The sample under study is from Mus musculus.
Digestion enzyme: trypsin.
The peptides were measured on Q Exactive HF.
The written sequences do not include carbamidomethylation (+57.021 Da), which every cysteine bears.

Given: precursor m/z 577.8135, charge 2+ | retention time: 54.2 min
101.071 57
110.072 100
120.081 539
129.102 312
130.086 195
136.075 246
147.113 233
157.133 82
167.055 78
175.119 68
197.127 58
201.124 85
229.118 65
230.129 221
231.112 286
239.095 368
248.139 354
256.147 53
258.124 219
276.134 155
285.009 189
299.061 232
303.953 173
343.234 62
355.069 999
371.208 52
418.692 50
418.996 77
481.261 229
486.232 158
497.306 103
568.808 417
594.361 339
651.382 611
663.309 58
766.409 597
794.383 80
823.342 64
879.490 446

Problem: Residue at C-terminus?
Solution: Lysine, i.e. K.

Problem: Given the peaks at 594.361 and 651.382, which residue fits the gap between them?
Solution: The residue mass of glycine (G) is 57.021, which matches the gap of 57.021.

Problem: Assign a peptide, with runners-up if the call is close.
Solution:
1. QFIDGPPGPVK (prob. 99%)

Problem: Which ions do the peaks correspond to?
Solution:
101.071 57 a1
110.072 100 ?
120.081 539 immonium F
129.102 312 y1-18
130.086 195 y1-17
136.075 246 ?
147.113 233 y1
157.133 82 ?
167.055 78 ?
175.119 68 ?
197.127 58 internal PV
201.124 85 internal ID-28
229.118 65 internal ID
230.129 221 ?
231.112 286 ?
239.095 368 ?
248.139 354 a2
256.147 53 ?
258.124 219 b2-18
276.134 155 b2
285.009 189 ?
299.061 232 ?
303.953 173 ?
343.234 62 y3
355.069 999 ?
371.208 52 b3-18
418.692 50 ?
418.996 77 ?
481.261 229 ?
486.232 158 b4-18
497.306 103 y5
568.808 417 p-18(2+)
594.361 339 y6
651.382 611 y7
663.309 58 ?
766.409 597 y8
794.383 80 b8-18
823.342 64 ?
879.490 446 y9